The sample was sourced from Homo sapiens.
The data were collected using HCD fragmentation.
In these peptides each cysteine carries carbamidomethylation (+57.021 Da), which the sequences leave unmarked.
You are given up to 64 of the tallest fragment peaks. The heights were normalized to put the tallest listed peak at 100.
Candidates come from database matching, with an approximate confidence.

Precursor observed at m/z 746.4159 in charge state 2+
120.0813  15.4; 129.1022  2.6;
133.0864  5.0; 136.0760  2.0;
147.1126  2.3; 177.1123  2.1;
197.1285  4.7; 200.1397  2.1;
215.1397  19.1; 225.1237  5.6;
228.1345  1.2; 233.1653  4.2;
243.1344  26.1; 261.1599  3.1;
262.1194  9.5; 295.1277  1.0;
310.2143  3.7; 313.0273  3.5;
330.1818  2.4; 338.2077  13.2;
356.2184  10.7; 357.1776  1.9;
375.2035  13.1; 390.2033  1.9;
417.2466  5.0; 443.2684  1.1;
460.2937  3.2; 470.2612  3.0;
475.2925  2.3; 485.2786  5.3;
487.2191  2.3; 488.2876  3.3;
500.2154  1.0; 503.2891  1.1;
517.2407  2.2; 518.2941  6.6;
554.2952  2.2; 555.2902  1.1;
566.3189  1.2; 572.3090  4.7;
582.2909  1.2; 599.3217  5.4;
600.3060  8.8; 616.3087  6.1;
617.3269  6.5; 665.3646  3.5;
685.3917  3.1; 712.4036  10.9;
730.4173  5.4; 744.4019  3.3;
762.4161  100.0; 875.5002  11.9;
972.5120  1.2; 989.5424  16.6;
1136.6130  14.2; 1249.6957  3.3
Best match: ELLFNIPFTGNVK 0.99
PTMs: none
Chemical formula: C71H110N16O19
Calculated mass: 1490.8133 Da
Precursor error: +2.6 ppm
Share of listed intensity explained: 87%
Cleavages seen: 9 of 12
Stretches of unproven order: E1-L2, G10-V12
Peak assignments:
120.0813  15.4 imm F; 129.1022  2.6 y1-H2O;
133.0864  5.0 ?; 136.0760  2.0 ?;
147.1126  2.3 y1; 177.1123  2.1 ?;
197.1285  4.7 ?; 200.1397  2.1 int(NI-CO);
215.1397  19.1 a2; 225.1237  5.6 b2-H2O;
228.1345  1.2 int(NI); 233.1653  4.2 int(LF-CO);
243.1344  26.1 b2; 261.1599  3.1 int(LF);
262.1194  9.5 int(FN); 295.1277  1.0 ?;
310.2143  3.7 ?; 313.0273  3.5 ?;
330.1818  2.4 ?; 338.2077  13.2 b3-H2O;
356.2184  10.7 b3; 357.1776  1.9 ?;
375.2035  13.1 int(LFN); 390.2033  1.9 ?;
417.2466  5.0 y4; 443.2684  1.1 ?;
460.2937  3.2 ?; 470.2612  3.0 ?;
475.2925  2.3 a4; 485.2786  5.3 b4-H2O;
487.2191  2.3 ?; 488.2876  3.3 int(LLFN);
500.2154  1.0 ?; 503.2891  1.1 b4;
517.2407  2.2 int(PFTGN); 518.2941  6.6 y5;
554.2952  2.2 ?; 555.2902  1.1 ?;
566.3189  1.2 ?; 572.3090  4.7 ?;
582.2909  1.2 ?; 599.3217  5.4 b5-H2O;
600.3060  8.8 b5-NH3; 616.3087  6.1 int(PFTGNV);
617.3269  6.5 b5; 665.3646  3.5 y6;
685.3917  3.1 ?; 712.4036  10.9 b6-H2O;
730.4173  5.4 b6; 744.4019  3.3 y7-H2O;
762.4161  100.0 y7; 875.5002  11.9 y8;
972.5120  1.2 y9-NH3; 989.5424  16.6 y9;
1136.6130  14.2 y10; 1249.6957  3.3 y11